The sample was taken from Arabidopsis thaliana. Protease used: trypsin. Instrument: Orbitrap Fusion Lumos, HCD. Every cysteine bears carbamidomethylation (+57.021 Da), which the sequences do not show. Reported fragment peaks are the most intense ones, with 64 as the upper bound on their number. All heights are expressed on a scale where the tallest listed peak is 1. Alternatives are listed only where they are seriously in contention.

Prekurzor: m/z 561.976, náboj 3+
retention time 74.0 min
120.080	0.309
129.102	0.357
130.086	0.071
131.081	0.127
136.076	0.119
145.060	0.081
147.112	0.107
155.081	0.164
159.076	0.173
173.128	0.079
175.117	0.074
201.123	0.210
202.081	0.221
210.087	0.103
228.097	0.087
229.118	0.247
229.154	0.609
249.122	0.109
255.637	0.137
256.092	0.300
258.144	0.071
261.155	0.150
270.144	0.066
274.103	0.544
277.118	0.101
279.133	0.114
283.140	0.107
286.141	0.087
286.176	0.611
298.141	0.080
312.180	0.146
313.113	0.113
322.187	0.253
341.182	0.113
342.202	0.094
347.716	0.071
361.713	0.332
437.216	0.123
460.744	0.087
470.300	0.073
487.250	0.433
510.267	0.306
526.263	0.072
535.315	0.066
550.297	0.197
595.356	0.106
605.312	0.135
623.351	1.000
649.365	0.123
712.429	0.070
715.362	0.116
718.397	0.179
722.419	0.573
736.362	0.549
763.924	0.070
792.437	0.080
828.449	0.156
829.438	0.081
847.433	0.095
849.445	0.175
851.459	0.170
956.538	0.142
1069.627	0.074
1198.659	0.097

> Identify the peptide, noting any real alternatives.
TGDIVEIKLEVPENK
Estimated probability: 0.99
Also possible: nothing close

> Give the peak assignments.
b3 at 274.103; y4 at 487.250; y1-H2O at 129.102; b3-H2O at 256.092; b2 at 159.076; y7 at 828.449; y2 at 261.155; y8 at 956.538; y2^2 at 131.081; y11^2 at 649.365; y6 at 715.362; y1 at 147.112; y10 at 1198.659; internal-IVE at 342.202; internal-GDI at 286.141; y9 at 1069.627; y1-NH3 at 130.086; y9^2 at 535.315
Probably mixed in: DGTIGELDFR, 2+, precursor 561.78. Ions: y1 at 175.117; y2 at 322.187; y3 at 437.216; y4 at 550.297; y6 at 736.362; y7 at 849.445